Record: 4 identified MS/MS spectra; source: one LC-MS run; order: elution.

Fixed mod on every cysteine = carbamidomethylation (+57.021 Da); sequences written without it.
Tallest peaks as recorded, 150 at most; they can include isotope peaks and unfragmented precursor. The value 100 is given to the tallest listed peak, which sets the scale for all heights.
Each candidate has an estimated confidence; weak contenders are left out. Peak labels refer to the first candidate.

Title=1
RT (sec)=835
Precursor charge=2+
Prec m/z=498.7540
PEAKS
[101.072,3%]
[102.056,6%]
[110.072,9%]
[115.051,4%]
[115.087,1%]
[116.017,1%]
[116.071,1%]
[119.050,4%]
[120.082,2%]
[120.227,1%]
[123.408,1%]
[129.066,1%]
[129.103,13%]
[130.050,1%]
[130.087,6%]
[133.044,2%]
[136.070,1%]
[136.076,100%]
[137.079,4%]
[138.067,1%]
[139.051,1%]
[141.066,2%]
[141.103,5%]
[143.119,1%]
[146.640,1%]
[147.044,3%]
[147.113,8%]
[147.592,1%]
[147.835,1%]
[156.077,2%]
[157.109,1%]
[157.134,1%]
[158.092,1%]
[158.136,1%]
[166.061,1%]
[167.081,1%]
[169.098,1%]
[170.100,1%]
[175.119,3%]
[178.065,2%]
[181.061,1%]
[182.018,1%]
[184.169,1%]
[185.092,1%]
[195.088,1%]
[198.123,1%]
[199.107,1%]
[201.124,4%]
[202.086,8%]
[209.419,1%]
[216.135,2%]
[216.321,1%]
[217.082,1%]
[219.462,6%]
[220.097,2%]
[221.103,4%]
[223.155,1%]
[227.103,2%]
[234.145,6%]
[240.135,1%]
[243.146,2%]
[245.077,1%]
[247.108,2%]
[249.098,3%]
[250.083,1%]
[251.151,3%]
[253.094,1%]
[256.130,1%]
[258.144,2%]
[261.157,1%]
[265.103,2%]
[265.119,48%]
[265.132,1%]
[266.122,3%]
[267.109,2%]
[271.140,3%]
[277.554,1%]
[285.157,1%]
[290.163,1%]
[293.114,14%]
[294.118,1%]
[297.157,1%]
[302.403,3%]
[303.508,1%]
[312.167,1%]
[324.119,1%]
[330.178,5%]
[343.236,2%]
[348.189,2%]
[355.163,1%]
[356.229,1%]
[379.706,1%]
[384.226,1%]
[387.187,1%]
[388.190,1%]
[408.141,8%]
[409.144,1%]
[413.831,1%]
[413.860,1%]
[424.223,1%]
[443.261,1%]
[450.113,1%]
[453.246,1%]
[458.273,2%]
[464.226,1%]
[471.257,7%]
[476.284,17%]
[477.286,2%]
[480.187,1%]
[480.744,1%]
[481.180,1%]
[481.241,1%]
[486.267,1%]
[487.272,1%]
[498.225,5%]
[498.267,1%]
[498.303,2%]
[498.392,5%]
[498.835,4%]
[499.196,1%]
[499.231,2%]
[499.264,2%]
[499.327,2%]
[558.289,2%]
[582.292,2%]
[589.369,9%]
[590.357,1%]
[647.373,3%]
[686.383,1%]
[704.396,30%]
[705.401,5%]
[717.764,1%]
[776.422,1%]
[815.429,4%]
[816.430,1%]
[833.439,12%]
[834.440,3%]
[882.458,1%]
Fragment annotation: 147.113 [y1 +K], 234.145 [y2 +S], 476.284 [y3 +K(gg)], 589.369 [y4 +I], 704.396 [y5 +D], 833.439 [y6 +E], 293.114 [b2 +YE], 408.141 [b3 +D], 129.103 [y1-H2O], 130.087 [y1-NH3], 216.135 [y2-H2O], 458.273 [y3-H2O], 686.383 [y5-H2O], 815.429 [y6-H2O], 265.119 [a2], 217.082 [ED-CO internal], 245.077 [ED internal], 312.167 [K(gg)S-H2O internal], 330.178 [K(gg)S internal], 356.229 [IK(gg) internal], 443.261 [IK(gg)S internal], 471.257 [DIK(gg) internal], 558.289 [DIK(gg)S internal], 102.056 [immonium E], 136.076 [immonium Y], 137.079 [immonium Y 13C], 266.122 [a2 13C], 294.118 [b2 13C], 409.144 [b3 13C], 477.286 [y3 13C], 705.401 [y5 13C], 816.430 [y6-H2O 13C], 834.440 [y6 13C]
Peptide matches:
- YEDIK(gg)SK, probability 99%
Error: +1.1 ppm | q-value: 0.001 | Taxon: Homo sapiens | Measured neutral mass: 995.493 Da

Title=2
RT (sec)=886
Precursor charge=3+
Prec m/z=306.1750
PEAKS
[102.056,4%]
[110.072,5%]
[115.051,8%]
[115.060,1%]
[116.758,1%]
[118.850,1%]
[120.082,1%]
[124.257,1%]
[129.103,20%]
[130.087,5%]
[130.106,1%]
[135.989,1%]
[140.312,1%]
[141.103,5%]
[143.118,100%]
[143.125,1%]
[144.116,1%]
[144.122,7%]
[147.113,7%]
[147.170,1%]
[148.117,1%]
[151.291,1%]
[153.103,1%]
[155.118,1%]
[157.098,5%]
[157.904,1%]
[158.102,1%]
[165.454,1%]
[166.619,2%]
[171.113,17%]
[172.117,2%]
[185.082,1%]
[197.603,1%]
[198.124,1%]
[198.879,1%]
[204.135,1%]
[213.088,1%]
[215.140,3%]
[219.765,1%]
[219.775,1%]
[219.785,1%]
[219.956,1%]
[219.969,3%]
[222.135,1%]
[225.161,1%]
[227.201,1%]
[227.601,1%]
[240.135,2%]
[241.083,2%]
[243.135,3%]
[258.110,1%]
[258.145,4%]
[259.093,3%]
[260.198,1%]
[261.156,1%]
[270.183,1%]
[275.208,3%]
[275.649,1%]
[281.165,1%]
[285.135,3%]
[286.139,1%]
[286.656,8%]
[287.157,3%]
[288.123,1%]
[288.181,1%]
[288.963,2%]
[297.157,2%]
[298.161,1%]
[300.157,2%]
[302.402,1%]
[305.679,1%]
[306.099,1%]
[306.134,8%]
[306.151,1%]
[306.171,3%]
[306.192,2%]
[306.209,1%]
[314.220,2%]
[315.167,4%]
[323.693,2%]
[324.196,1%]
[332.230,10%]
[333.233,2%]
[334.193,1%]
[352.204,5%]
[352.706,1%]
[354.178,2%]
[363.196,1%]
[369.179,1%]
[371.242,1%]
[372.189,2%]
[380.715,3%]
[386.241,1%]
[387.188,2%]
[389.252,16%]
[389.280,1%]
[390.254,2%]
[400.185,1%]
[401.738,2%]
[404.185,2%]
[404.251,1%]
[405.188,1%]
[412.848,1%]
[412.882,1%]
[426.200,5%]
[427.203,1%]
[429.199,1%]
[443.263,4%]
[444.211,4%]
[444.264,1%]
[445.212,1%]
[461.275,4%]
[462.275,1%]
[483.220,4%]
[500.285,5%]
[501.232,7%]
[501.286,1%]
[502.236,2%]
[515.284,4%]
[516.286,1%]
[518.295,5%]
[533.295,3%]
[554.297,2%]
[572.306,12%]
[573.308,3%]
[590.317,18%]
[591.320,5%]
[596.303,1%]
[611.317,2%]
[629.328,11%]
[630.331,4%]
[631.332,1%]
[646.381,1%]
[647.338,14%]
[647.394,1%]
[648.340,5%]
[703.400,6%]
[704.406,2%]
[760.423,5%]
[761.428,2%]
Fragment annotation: 147.113 [y1 +K], 389.252 [y2 +K(gg)], 518.295 [y3 +E], 647.338 [y4 +E], 760.423 [y5 +I], 380.715 [y5++], 157.098 [b2 +VG], 270.183 [b3 +I], 130.087 [y1-NH3], 371.242 [y2-H2O], 500.285 [y3-H2O], 629.328 [y4-H2O], 315.167 [y4-H2O++], 129.103 [a2], 300.157 [GIE internal], 429.199 [GIEE internal], 483.220 [EEK(gg)-H2O internal], 501.232 [EEK(gg) internal], 102.056 [immonium E], 130.106 [a2 13C], 148.117 [y1 13C], 158.102 [b2 13C], 390.254 [y2 13C], 501.286 [y3-H2O 13C], 502.236 [EEK(gg) internal 13C], 630.331 [y4-H2O 13C], 631.332 [y4-H2O 13C2], 648.340 [y4 13C], 761.428 [y5 13C]
Peptide matches:
- VGIEEK(gg)K, probability 99%
Error: +0.7 ppm | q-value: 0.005 | Taxon: Homo sapiens | Measured neutral mass: 915.503 Da

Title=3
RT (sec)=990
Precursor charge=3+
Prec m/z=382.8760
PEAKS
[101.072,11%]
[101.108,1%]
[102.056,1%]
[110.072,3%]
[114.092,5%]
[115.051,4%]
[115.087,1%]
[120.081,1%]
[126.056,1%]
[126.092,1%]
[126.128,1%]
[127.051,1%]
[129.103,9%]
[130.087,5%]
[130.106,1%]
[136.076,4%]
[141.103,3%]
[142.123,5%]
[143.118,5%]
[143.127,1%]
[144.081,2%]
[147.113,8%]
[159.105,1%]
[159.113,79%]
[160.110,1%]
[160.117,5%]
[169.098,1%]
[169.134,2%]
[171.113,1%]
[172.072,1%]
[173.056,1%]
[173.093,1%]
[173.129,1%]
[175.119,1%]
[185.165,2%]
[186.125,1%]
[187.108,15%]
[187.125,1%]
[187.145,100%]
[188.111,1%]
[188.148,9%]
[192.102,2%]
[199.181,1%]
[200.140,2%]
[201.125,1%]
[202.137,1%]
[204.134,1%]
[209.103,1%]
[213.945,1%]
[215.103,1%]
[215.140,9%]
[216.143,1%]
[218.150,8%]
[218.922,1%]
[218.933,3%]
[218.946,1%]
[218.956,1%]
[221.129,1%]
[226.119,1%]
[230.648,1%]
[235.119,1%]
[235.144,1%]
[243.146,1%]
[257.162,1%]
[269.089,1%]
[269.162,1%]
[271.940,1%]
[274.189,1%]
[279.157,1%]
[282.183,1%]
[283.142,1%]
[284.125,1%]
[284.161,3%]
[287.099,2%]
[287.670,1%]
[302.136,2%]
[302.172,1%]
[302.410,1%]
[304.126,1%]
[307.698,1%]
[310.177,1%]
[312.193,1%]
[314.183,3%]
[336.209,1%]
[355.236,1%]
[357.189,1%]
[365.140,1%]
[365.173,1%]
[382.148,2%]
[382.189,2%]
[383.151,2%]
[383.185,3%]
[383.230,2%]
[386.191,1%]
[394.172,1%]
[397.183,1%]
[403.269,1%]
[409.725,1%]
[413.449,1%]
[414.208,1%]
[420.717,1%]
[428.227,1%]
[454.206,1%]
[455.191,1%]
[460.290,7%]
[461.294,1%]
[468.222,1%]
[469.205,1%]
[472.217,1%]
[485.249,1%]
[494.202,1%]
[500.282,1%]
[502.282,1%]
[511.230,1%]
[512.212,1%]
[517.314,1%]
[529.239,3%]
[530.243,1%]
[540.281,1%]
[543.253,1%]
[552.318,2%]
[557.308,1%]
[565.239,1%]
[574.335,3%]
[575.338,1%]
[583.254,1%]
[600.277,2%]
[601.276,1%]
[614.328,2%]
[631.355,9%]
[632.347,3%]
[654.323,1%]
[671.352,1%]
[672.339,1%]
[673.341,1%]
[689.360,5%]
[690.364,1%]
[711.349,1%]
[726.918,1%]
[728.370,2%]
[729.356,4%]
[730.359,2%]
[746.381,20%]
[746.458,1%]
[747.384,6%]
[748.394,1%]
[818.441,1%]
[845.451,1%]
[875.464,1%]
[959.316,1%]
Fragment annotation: 147.113 [y1 +K], 218.150 [y2 +A], 460.290 [y3 +K(gg)], 230.648 [y3++], 574.335 [y4 +N], 287.670 [y4++], 631.355 [y5 +G], 746.381 [y6 +D], 845.451 [y7 +V], 215.140 [b2 +TI], 302.172 [b3 +S], 129.103 [y1-H2O], 130.087 [y1-NH3], 200.140 [y2-H2O], 201.125 [y2-NH3], 557.308 [y4-NH3], 279.157 [y4-NH3++], 614.328 [y5-NH3], 728.370 [y6-H2O], 729.356 [y6-NH3], 284.161 [b3-H2O], 187.145 [a2], 159.113 [SV-CO internal], 169.098 [SV-H2O internal], 172.072 [GN internal], 173.056 [DG internal], 187.108 [SV internal], 215.103 [VD internal], 284.125 [SVD-H2O internal], 287.099 [DGN internal], 302.136 [SVD internal], 314.183 [K(gg)A internal], 357.189 [NK(gg) internal], 414.208 [GNK(gg) internal], 428.227 [NK(gg)A internal], 485.249 [GNK(gg)A internal], 529.239 [DGNK(gg) internal], 101.108 [immonium K], 130.106 [y1-H2O 13C], 160.117 [SV-CO internal 13C], 188.111 [SV internal 13C], 188.148 [a2 13C], 216.143 [b2 13C], 461.294 [y3 13C], 530.243 [DGNK(gg) internal 13C], 575.338 [y4 13C], 730.359 [y6-NH3 13C], 747.384 [y6 13C], 748.394 [y6 13C2]
Peptide matches:
- TISVDGNK(gg)AK, probability 99%
Error: +1.8 ppm | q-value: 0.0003 | Taxon: Homo sapiens | Measured neutral mass: 1145.606 Da

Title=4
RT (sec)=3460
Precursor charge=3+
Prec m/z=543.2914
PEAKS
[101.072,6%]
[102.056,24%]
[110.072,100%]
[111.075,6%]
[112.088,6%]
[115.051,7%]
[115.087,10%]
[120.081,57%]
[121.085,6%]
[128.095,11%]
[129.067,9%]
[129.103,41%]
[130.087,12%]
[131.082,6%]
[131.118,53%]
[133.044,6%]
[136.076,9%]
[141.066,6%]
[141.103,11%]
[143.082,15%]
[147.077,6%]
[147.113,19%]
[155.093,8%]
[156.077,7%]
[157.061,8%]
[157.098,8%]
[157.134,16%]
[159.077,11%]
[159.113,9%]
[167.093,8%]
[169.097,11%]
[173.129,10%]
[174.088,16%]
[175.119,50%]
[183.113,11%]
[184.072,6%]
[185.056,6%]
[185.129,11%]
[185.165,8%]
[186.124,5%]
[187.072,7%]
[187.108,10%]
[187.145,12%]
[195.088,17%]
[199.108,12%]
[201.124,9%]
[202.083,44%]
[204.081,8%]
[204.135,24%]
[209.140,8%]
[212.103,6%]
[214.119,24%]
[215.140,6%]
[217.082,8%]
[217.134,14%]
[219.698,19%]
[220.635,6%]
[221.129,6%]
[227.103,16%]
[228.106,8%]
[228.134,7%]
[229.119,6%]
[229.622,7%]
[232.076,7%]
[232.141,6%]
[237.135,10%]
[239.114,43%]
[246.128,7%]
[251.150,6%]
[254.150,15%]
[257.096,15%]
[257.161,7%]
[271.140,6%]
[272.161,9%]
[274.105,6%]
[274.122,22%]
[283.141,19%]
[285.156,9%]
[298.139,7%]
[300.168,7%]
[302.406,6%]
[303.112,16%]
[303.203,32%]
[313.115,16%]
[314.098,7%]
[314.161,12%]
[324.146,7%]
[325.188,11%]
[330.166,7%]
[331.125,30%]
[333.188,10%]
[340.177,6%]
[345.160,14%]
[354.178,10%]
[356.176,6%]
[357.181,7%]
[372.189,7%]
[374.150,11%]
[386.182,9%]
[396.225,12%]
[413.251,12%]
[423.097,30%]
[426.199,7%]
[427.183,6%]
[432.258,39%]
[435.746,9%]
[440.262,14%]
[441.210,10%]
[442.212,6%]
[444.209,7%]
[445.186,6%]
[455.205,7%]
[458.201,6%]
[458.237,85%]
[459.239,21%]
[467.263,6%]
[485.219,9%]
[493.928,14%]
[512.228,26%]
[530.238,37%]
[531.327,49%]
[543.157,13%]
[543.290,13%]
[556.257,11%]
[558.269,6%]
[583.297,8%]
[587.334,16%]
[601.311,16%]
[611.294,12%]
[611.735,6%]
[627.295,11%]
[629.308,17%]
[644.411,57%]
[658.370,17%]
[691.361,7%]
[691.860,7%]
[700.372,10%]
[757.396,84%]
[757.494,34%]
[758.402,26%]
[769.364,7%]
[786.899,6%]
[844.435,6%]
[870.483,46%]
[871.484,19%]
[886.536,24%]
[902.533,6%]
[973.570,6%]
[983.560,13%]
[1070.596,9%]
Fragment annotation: 175.119 [y1 +R], 458.237 [y4 +PAD], 229.622 [y4++], 700.372 [y5 +K(gg)], 757.396 [y6 +G], 870.483 [y7 +L], 435.746 [y7++], 983.560 [y8 +I], 1070.596 [y9 +S], 274.122 [b2 +LC], 345.160 [b3 +A], 558.269 [b6 +AAA], 441.210 [y4-NH3], 627.295 [b7-H2O], 246.128 [a2], 543.290 [prec+++], 112.088 [immonium R-NH3], 133.044 [immonium C(cam)], 442.212 [y4-NH3 13C], 459.239 [y4 13C], 758.402 [y6 13C], 871.484 [y7 13C]
Peptide matches:
- LCAAAASILGK(gg)PADR, probability 99%
Error: +0.7 ppm | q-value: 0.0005 | Measured neutral mass: 1626.852 Da

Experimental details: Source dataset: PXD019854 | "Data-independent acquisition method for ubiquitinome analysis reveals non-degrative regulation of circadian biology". The specimen is from Homo sapiens. The study develops a data-independent acquisition workflow for antibody-enriched diGly (ubiquitin remnant) peptides and applies it to TNF signaling and the circadian ubiquitinome in human cell lines. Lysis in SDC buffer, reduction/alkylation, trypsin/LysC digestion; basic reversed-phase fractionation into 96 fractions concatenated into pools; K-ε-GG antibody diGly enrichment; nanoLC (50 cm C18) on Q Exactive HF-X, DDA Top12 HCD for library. Proteolysis: trypsin. The experiment used HCD for fragmentation.